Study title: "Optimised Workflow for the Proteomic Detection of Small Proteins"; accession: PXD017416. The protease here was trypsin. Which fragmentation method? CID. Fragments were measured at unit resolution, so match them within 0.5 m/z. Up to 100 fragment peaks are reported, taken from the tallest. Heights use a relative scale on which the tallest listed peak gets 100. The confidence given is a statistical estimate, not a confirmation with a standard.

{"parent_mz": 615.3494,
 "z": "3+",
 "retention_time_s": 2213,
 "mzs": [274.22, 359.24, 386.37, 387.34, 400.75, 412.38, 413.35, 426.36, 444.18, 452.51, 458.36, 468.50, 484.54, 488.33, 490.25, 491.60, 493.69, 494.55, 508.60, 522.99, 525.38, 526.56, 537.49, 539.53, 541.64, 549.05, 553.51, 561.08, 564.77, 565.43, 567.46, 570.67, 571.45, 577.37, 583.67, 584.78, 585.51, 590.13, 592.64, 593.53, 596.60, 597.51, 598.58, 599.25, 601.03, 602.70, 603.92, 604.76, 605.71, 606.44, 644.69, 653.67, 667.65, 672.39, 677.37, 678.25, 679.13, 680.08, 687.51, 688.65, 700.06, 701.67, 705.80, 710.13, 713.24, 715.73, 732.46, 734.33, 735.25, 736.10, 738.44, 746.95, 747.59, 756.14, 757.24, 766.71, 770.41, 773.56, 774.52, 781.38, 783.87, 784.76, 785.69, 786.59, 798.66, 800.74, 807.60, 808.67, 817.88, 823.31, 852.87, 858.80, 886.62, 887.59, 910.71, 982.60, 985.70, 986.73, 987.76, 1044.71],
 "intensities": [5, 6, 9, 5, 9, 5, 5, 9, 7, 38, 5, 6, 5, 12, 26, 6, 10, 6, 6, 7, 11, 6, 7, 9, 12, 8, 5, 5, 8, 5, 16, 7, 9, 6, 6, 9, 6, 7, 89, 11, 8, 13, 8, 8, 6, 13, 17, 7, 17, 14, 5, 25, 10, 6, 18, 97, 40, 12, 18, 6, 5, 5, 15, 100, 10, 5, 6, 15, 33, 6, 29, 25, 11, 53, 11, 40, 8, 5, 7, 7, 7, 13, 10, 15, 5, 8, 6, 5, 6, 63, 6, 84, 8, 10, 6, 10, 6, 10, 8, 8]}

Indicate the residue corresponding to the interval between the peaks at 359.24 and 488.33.
The gap amounts to 129.09; the matching residue is glutamate (E) at residue mass 129.04.

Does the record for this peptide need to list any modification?
Modified: yes (carbamidomethylation on C7).

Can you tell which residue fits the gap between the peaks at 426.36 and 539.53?
The peaks are 113.17 apart, matching leucine or isoleucine (L/I) with residue mass 113.08.

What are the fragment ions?
359.24,y3 +IAR
488.33,y4 +E
687.51,y6 +AK
458.36,y8(2+) +DL
602.70,y10(2+) +C(cam)E
653.67,y11(2+) +T
710.13,y12(2+) +L
766.71,y13(2+) +L
823.31,y14(2+) +L
858.80,y15(2+) +A
426.36,b4
539.53,b5 +L
400.75,b7(2+) or y7(2+)
1044.71,y9 or b9
688.65,y6 iso1

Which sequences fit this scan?
KALLLTC(cam)EDLAKEIAR - very strong

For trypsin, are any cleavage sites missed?
2 left uncut: after K1 and K12.

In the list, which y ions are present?
y3, y4, y6, y8, y10, y11, y12, y13, y14 and y15.

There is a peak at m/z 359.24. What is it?
The peak at m/z 359.24 belongs to y3, i.e. the last 3 residues (IAR), charge 1+.